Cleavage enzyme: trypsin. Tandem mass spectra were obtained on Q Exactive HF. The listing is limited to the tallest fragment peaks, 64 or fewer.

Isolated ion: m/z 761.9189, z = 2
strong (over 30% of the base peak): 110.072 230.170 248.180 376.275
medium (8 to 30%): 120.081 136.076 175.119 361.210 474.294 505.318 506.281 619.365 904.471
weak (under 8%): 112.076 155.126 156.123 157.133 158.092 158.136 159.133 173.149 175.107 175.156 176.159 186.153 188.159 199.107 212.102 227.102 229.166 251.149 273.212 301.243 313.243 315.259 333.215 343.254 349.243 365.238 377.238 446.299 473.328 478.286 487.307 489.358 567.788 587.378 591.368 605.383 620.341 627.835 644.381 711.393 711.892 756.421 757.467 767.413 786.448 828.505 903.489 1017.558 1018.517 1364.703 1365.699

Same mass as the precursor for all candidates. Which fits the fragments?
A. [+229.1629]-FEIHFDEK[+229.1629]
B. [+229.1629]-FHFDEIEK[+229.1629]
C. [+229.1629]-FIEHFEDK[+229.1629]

Candidate A.

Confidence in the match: 0.99
Matched peaks: {"cleaved tag": 230.170, "immonium H": 110.072, "y1": 376.275, "b2": 506.281, "y2": 505.318, "immonium F": 120.081, "b3": 619.365, "y5": 904.471, "y4": 767.413, "b4": 756.421, "b6": 1018.517, "y2-H2O": 487.307, "b1": 377.238, "y3": 620.341, "a2": 478.286, "a3": 591.368, "a1": 349.243, "y6": 1017.558, "b5": 903.489}